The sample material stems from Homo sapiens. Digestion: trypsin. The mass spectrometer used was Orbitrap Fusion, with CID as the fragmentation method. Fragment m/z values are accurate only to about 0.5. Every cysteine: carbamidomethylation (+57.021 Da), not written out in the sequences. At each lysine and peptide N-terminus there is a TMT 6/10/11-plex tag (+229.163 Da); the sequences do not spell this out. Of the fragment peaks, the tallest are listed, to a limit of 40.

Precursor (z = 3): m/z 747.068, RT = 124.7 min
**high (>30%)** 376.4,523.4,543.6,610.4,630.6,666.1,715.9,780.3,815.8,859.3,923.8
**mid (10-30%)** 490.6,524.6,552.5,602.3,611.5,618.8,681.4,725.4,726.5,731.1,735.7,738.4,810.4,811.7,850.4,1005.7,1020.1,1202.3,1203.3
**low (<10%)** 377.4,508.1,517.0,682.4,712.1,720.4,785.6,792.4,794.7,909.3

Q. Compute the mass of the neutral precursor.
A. Neutral mass: 2238.182 Da; formula: (m/z − 1.00728) × 3.

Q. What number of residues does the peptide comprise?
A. Residues: 18.

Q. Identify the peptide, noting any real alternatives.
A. TSDPTEATAVGAVEASFK (prob. 99%)

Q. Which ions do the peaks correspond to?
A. y1+ at 376.4 | y1+ isotope at 377.4 | b8++ at 517.0 | y2+ at 523.4 | y2+ isotope at 524.6 | b9-H2O++ at 543.6 | b9++ at 552.5 | b10++ or a4+ at 602.3 | y3+ at 610.4 | y3+ isotope at 611.5 | b11++ at 630.6 | b12++ at 666.1 | y4+ at 681.4 | y4+ isotope at 682.4 | b14++ at 780.3 | y5-H2O+ at 792.4 | y5+ at 810.4 | b15++ at 815.8 | b16++ at 859.3 | b17-H2O++ at 923.8